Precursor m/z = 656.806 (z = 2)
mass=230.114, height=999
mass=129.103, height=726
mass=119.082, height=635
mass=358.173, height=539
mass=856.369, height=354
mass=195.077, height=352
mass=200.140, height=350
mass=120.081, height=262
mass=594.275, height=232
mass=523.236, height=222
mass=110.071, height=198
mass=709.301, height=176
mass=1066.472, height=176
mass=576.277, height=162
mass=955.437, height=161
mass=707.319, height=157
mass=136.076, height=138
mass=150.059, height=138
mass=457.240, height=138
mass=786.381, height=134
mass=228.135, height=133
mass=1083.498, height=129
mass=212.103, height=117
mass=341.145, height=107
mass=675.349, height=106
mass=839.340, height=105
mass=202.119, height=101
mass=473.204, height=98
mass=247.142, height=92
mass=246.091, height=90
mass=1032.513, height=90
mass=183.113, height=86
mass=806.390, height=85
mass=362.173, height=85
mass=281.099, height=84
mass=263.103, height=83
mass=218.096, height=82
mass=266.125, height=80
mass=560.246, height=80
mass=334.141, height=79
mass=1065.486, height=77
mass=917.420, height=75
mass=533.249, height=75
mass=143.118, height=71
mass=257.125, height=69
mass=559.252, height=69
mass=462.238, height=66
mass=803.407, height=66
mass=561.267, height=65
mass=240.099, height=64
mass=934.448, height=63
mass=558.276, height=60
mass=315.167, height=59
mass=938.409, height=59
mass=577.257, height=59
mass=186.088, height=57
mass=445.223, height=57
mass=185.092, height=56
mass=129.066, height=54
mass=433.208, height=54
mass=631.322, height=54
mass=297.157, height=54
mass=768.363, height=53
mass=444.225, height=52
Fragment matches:
y1 +M	150.059
y2 +M	281.099
y4 +KN	523.236
y5 +A	594.275
y6 +D	709.301
y7 +F	856.369
y8 +V	955.437
y9 +Q	1083.498
b2 +TQ	230.114
b3 +Q	358.173
b4 +V	457.240
b9	1032.513
y7-NH3	839.340
y8-NH3	938.409
y9-H2O	1065.486
y9-NH3	1066.472
y9-H2O++	533.249
b2-H2O	212.103
b3-NH3	341.145
a2	202.119
internal AK	200.140
internal NM-CO	218.096
internal QV	228.135
internal NM	246.091
internal QQ	257.125
internal FD	263.103
internal DAK	315.167
internal FDA	334.141
internal VFD	362.173
internal VFDA	433.208
internal AKNM	445.223
internal FDAK	462.238
Imm-F	120.081
What it could be:
#1 TQQVFDAKNMM (confidence 99%)
Monoisotopic mass: 1311.5951 Da; Share of listed intensity explained: 58%; Taxon: Homo sapiens; Order not shown by the fragments: T1-Q2, K8-N9

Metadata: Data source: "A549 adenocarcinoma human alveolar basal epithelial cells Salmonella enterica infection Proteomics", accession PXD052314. Species listed for the study: Escherichia coli and Homo sapiens. Undigested sample; no protease applied. Tandem mass spectra were obtained on Orbitrap Exploris 480 by means of HCD fragmentation.